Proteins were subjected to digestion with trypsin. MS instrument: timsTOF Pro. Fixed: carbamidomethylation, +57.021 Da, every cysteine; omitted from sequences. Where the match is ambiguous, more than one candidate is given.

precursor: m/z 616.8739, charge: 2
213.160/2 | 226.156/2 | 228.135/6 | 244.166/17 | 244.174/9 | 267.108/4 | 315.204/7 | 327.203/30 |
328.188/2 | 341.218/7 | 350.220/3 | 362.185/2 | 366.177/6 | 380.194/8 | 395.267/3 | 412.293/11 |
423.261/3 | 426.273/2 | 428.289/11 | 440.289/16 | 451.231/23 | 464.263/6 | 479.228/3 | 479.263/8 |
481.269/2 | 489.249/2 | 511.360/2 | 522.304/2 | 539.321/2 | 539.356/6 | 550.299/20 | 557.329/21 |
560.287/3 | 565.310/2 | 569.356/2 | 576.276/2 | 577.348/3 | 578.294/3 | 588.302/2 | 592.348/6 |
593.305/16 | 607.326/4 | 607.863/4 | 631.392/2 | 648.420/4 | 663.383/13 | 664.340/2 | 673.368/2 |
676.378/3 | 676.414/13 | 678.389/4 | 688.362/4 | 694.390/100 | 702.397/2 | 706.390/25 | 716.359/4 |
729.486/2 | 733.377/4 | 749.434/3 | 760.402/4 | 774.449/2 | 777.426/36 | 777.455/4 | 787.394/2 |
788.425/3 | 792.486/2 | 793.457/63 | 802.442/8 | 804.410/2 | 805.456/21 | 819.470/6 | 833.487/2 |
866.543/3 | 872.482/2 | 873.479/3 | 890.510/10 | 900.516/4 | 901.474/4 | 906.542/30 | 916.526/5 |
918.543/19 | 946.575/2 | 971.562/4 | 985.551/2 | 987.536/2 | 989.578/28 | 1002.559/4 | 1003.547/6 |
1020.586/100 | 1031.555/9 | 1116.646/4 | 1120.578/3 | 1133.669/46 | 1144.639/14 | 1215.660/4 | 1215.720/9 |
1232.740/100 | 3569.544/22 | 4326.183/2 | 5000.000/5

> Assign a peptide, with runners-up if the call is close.
ILNVVHELAPK, 0.99

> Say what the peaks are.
{"p": 1232.740, "y6": 694.390, "y7": 793.457, "int LNV": 327.203, "b9": 989.578, "int HELA": 451.231, "b7": 805.456, "y5": 557.329, "b8": 918.543, "y2": 244.166, "b4": 440.289, "b6": 676.414, "a4": 412.293, "y4": 428.289, "int VHEL": 479.263, "int HEL": 380.194, "y3": 315.204, "b3": 341.218, "b5": 539.356, "int VHE": 366.177, "a6": 648.420, "p-H2O^2": 607.863, "b9-H2O": 971.562, "y6-H2O": 676.378, "b7-NH3": 788.425, "b4-NH3": 423.261, "int LNVV": 426.273, "y2-H2O": 226.156, "a5": 511.360, "int HEL-H2O": 362.185, "y5-H2O": 539.321}